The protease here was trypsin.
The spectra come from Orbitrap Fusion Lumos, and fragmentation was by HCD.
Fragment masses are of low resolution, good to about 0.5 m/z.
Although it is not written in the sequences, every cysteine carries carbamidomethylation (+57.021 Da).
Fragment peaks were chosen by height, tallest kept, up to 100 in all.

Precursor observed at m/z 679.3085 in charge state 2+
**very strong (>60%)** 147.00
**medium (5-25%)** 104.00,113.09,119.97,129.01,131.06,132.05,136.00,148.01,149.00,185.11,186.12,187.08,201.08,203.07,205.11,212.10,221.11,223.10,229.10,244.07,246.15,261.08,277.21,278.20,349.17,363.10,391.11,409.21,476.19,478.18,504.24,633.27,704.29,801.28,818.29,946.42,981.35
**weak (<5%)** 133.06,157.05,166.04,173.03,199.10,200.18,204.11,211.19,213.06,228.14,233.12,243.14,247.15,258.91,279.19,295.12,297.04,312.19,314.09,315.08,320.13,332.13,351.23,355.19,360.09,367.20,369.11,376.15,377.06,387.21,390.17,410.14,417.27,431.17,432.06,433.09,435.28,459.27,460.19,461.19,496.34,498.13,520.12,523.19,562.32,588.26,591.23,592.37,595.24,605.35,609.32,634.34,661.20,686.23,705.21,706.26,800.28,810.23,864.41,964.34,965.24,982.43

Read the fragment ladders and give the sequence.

With a charge of 2+, the precursor at m/z 679.3085 amounts to 1356.602 Da as a neutral molecule.

For the y series, read from the C-terminus and start from water plus a proton (19.018):
y1 132.05: +113.03 = L/I
y2 246.15: +114.10 = N
y3 377.06: +130.91 = M
What is left from the last y ion to MH+: 980.55 = a gap that this step does not resolve

Reading the b ions from the N-terminus, with a proton (1.007) as the start:
b 129.01: +128.00 = a gap (could be K/Q, or A + G, in either order)
b 244.07: +115.06 = D
b 391.11: +147.04 = F
b 504.24: +113.13 = L/I
b 633.27: +129.03 = E
b 704.29: +71.02 = A
b 818.29: +114.00 = N
b 981.35: +163.06 = Y
End of the b ladder to MH+ - H2O: 358.25 = a gap that this step does not resolve

The steps fix <128.00>DFLEANYMNL, where a mass stands for residues that they leave open. Mass does not tell L from I, so L stands for either.

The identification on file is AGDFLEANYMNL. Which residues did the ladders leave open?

AG weighs 128.059, for the gap of 128.00.
Total: 1356.602 Da calculated, 1356.602 Da from the precursor.

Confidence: very high
Fragment assignments:
m/z 132.05: y1
m/z 246.15: y2
m/z 377.06: y3
m/z 129.01: b2
m/z 244.07: b3
m/z 391.11: b4
m/z 504.24: b5
m/z 633.27: b6
m/z 704.29: b7
m/z 818.29: b8
m/z 981.35: b9
m/z 228.14: y2-H2O
m/z 229.10: y2-NH3
m/z 360.09: y3-NH3
m/z 523.19: y4-NH3
m/z 686.23: b7-H2O
m/z 800.28: b8-H2O
m/z 801.28: b8-NH3
m/z 964.34: b9-NH3
m/z 363.10: a4
m/z 476.19: a5
m/z 104.00: imm(M)
m/z 119.97: imm(F)
m/z 136.00: imm(Y)
m/z 705.21: b7 iso1
m/z 965.24: b9-NH3 iso1
m/z 982.43: b9 iso1